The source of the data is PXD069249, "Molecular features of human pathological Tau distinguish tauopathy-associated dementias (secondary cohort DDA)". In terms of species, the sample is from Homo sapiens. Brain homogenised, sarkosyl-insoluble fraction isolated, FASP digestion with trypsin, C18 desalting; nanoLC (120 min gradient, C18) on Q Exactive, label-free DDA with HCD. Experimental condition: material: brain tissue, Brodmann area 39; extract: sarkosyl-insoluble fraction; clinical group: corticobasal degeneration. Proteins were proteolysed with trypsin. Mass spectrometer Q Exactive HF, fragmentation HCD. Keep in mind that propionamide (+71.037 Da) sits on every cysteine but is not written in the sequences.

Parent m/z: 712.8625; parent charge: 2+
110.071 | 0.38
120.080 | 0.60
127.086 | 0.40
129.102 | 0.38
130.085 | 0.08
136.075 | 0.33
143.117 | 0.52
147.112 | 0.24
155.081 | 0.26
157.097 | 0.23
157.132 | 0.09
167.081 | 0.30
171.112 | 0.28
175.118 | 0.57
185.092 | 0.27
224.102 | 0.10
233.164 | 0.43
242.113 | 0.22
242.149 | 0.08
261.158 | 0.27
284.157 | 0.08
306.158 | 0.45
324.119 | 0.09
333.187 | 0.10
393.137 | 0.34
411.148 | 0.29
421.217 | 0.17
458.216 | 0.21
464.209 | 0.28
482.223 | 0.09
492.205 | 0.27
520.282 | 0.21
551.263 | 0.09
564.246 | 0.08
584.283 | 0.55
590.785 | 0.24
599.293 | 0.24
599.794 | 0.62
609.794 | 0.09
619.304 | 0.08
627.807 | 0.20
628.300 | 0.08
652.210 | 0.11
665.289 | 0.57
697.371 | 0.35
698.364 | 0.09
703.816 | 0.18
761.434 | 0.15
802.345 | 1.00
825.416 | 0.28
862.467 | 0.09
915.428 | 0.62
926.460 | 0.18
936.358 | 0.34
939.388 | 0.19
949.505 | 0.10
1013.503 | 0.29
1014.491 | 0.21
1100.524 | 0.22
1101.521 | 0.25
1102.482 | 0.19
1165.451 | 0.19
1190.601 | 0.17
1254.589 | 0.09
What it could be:
1) AVGPSSTQLYM[Oxidation]VR 99%
PTMs: oxidation on M11; Calculated mass: 1423.7130 Da; Precursor mass error: -1.8 ppm; Explained intensity: 33%; Backbone bonds with an ion: 10 of 12; Protein: Cytoplasmic FMR1-interacting protein 1 (CYFIP1, Q7L576); Position in protein: 551-563; Taxon: Homo sapiens; Precursor neutral mass: 1423.710 Da; Order not shown by the fragments: A1-V2, M11-V12
Peak labels: 175.12: y1 +R, 421.22: y3 +M[Oxidation]V, 584.28: y4 +Y, 697.37: y5 +L, 825.42: y6 +Q, 926.46: y7 +T, 1013.50: y8 +S, 1100.52: y9 +S, 599.29: y10++ +P, 1254.59: y11 +G, 627.81: y11++, 171.11: b2 +AV, 520.28: y4-CH4SO, 862.47: y7-CH4SO, 949.51: y8-CH4SO, 590.79: y10-NH3++, 619.30: y11-NH3++, 143.12: a2, 224.10: int GPS-H2O, 242.11: int GPS, 136.08: imm Y, 1101.52: y9 isotope